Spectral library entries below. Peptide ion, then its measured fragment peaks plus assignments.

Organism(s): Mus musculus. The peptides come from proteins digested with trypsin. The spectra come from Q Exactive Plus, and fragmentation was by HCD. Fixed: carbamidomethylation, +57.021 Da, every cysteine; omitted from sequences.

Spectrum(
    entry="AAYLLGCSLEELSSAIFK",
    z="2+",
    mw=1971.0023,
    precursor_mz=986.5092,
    data=[(136.076,0.796,"immonium Y"),(145.407,0.017),(147.113,0.082,"y1"),(155.308,0.020),(160.069,0.019),(160.080,0.026),(160.191,0.022),(199.179,0.036,"internal LL-CO"),(227.175,0.041,"internal LL"),(235.107,0.029,"internal AY"),(249.159,0.099),(256.164,0.039),(261.123,0.185),(277.128,0.018),(277.154,0.145,"y2-NH3"),(294.181,0.190,"y2"),(298.212,0.044),(306.144,1.000,"b3"),(313.187,0.021),(348.191,0.091,"internal AYL"),(369.250,0.077),(372.175,0.025,"internal LEE"),(374.206,0.101),(390.237,0.026,"y3-NH3"),(391.233,0.257,"a4"),(407.264,0.084,"y3"),(416.253,0.020),(419.228,0.443,"b4"),(431.227,0.021),(448.255,0.026),(459.210,0.022,"internal SLEE"),(461.276,0.073,"y4-NH3"),(476.250,0.090),(478.302,0.082,"y4"),(487.289,0.074),(504.316,0.085,"a5"),(532.309,0.085,"b5"),(565.331,0.150,"y5"),(652.363,0.205,"y6"),(658.354,0.021),(765.450,0.181,"y7"),(799.372,0.021),(894.485,0.137,"y8"),(1023.535,0.220,"y9"),(1034.460,0.031),(1111.510,0.025),(1129.512,0.027),(1133.932,0.026),(1136.618,0.117,"y10"),(1147.532,0.032),(1223.650,0.250,"y11"),(1383.667,0.195),(1419.758,0.024),(1422.692,0.033,"y13-H2O"),(1440.706,0.774,"y13"),(1440.968,0.021),(1540.507,0.022),(1553.786,0.290,"y14")]
)
Estimated probability: 0.99

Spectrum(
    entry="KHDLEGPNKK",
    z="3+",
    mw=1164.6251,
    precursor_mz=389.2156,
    data=[(84.045,0.208,"immonium E-H2O"),(84.081,0.765,"immonium K-NH3"),(86.097,0.255,"immonium L/I"),(87.056,0.065,"immonium N"),(101.108,0.038,"a1"),(102.001,0.052),(102.055,0.173,"immonium E"),(110.072,0.313,"immonium H"),(112.087,0.041),(116.017,0.096),(127.087,0.036),(129.066,0.049),(129.102,1.000,"y1-H2O"),(130.086,0.076,"y1-NH3"),(133.043,0.239),(136.076,0.058),(139.051,0.045),(144.011,0.045),(147.113,0.101,"y1"),(155.082,0.039),(161.038,0.062),(171.076,0.034),(175.119,0.262),(178.064,0.165),(199.108,0.047),(201.123,0.056),(212.103,0.036),(212.139,0.044),(226.117,0.038),(230.150,0.098),(231.124,0.069),(249.135,0.057,"b2-NH3"),(253.093,0.112),(272.167,0.079,"y5++"),(275.208,0.039,"y2"),(276.048,0.044),(277.661,0.038),(304.162,0.052),(309.148,0.109),(321.068,0.048),(323.171,0.060),(356.070,0.051),(364.160,0.051,"b3-NH3"),(371.231,0.035),(380.196,0.039,"b7-H2O++"),(381.188,0.101,"b3"),(391.194,0.235),(394.171,0.053),(417.257,0.060),(456.244,0.055),(477.246,0.036,"b4-NH3"),(486.304,0.077,"y4"),(492.221,0.035),(495.220,0.061,"internal HDLE"),(502.226,0.078),(503.734,0.063),(519.273,0.090,"y9++"),(520.235,0.146),(543.325,0.183,"y5"),(544.338,0.042),(617.288,0.716),(672.374,0.040,"y6"),(745.377,0.042),(900.475,0.033,"y8")]
)
Estimated probability: 0.99

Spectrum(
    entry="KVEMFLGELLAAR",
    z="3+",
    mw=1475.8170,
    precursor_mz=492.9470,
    data=[(102.055,0.157,"immonium E"),(104.053,0.130,"immonium M"),(110.071,0.148),(119.049,0.033),(120.081,0.547,"immonium F"),(123.080,0.052),(129.102,0.205),(130.050,0.034),(130.065,0.133),(136.076,1.000),(137.096,0.035),(155.082,0.055),(158.093,0.046,"y1-NH3"),(159.079,0.037),(159.091,0.233),(166.086,0.114),(175.118,0.257,"y1"),(183.150,0.041),(187.070,0.067,"internal GE"),(199.179,0.059,"internal LL-CO"),(201.123,0.036),(204.135,0.043),(211.143,0.040,"b2-NH3"),(215.140,0.040),(223.109,0.056),(227.176,0.034,"internal LL"),(229.128,0.039,"y2-NH3"),(233.165,0.035),(246.156,0.065,"y2"),(247.156,0.038),(255.148,0.034),(267.114,0.139),(275.150,0.198),(293.160,0.067),(301.188,0.368),(317.193,0.429,"y3"),(352.133,0.039),(358.213,0.036),(365.217,0.048,"y7++"),(380.192,0.043),(408.159,0.039,"internal EMF"),(422.217,0.157),(423.213,0.063),(430.277,0.534,"y4"),(440.223,0.095),(473.316,0.036),(488.252,0.039,"b4"),(515.375,0.065),(538.299,0.040),(543.360,0.237,"y5"),(633.331,0.040),(635.320,0.199,"b5"),(643.406,0.047),(644.414,0.152),(672.401,0.051,"y6"),(721.399,0.043),(722.455,0.225),(729.427,0.304,"y7"),(743.481,0.050),(748.403,0.051,"b6"),(805.426,0.072,"b7"),(812.419,0.033),(821.523,0.113),(934.468,0.179,"b8")]
)
Estimated probability: 0.99

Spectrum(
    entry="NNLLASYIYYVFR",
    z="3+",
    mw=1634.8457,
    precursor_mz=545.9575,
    data=[(120.081,0.124,"immonium F"),(123.080,0.114),(136.076,1.000,"immonium Y"),(175.119,0.269,"y1"),(185.129,0.057,"internal LA"),(199.179,0.064),(229.093,0.125,"b2"),(303.178,0.599),(305.160,0.108,"y2-NH3"),(320.012,0.056),(342.177,0.115,"b3"),(403.456,0.062),(421.256,0.293,"y3"),(421.359,0.056),(434.055,0.059),(529.244,0.084),(584.318,0.524,"y4"),(586.474,0.058),(747.380,0.652,"y5"),(860.465,0.123,"y6"),(1123.566,0.059),(1227.870,0.072)]
)
Estimated probability: 0.99

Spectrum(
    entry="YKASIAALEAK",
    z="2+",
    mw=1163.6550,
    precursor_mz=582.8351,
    data=[(84.045,0.103,"immonium E-H2O"),(84.081,0.286,"immonium K-NH3"),(86.097,0.485,"immonium L/I"),(97.443,0.031),(101.071,0.090),(102.055,0.089,"immonium E"),(110.072,0.162),(112.087,0.027),(120.081,0.129),(128.107,0.028),(129.066,0.048),(129.102,1.000,"y1-H2O"),(130.086,0.065,"y1-NH3"),(133.043,0.025),(136.076,0.195,"immonium Y"),(145.097,0.038),(147.113,0.085,"y1"),(173.092,0.027),(173.128,0.034),(175.119,0.125),(183.113,0.030),(183.149,0.041),(186.088,0.025),(201.123,0.047,"y2-NH3"),(207.112,0.027),(211.144,0.058),(215.139,0.035),(218.150,0.095,"y2"),(225.098,0.114),(226.118,0.028),(228.134,0.060),(247.144,0.036),(275.140,0.051,"b2-NH3"),(292.165,0.131,"b2"),(314.080,0.035),(329.181,0.044,"y3-H2O"),(343.198,0.034,"internal ASIA"),(347.192,0.044,"y3"),(359.155,0.062),(363.204,0.067,"b3"),(385.209,0.033,"internal AALE"),(396.224,0.026),(414.233,0.027),(430.239,0.043),(432.219,0.039,"b4-H2O"),(438.270,0.026),(460.277,0.049,"y4"),(468.220,0.025),(501.304,0.055,"y10++"),(509.306,0.028),(531.313,0.048,"y5"),(545.306,0.041,"b5-H2O"),(565.238,0.036),(602.350,0.110,"y6"),(628.259,0.026),(630.358,0.061),(638.345,0.025),(674.349,0.043),(715.435,0.044,"y7"),(725.832,0.028),(790.354,0.031),(802.464,0.141,"y8"),(873.502,0.373,"y9"),(988.479,0.038)]
)
Estimated probability: 0.99

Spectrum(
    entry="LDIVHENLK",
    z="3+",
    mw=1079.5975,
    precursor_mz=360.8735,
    data=[(84.045,0.032,"immonium E-H2O"),(84.081,0.142,"immonium K-NH3"),(86.097,1.000,"immonium L/I"),(88.040,0.024,"immonium D"),(97.445,0.014),(102.056,0.018,"immonium E"),(110.072,0.130,"immonium H"),(115.075,0.014),(120.081,0.110),(128.107,0.015),(129.102,0.132,"y1-H2O"),(130.086,0.075,"y1-NH3"),(131.118,0.020),(133.043,0.014),(136.076,0.037),(141.102,0.014),(143.118,0.017),(144.066,0.017),(146.060,0.016),(147.113,0.122,"y1"),(157.134,0.031),(158.092,0.022),(159.092,0.019),(166.062,0.018),(169.086,0.014),(175.119,0.140),(183.113,0.072),(185.165,0.035),(189.088,0.021),(201.123,0.229,"a2"),(224.176,0.016),(229.119,0.089,"b2"),(237.134,0.026,"internal VH"),(251.150,0.014),(260.197,0.033,"y2"),(267.109,0.018,"internal HE"),(274.187,0.178),(285.134,0.021),(286.668,0.018),(288.202,0.023),(320.674,0.055,"y5++"),(343.144,0.018),(344.172,0.028),(363.139,0.014,"internal HEN-H2O"),(370.209,0.029,"y6++"),(374.240,0.028,"y3"),(381.151,0.017,"internal HEN"),(389.213,0.076),(435.272,0.040),(465.243,0.015,"internal DIVH"),(484.265,0.015,"y8++"),(494.237,0.021,"internal HENL"),(503.284,0.050,"y4"),(506.332,0.017),(536.281,0.016),(567.363,0.023),(589.270,0.021),(590.262,0.016),(593.305,0.015),(594.288,0.018),(607.281,0.054),(640.341,0.102,"y5"),(708.331,0.019),(739.407,0.060,"y6")]
)
Estimated probability: 0.99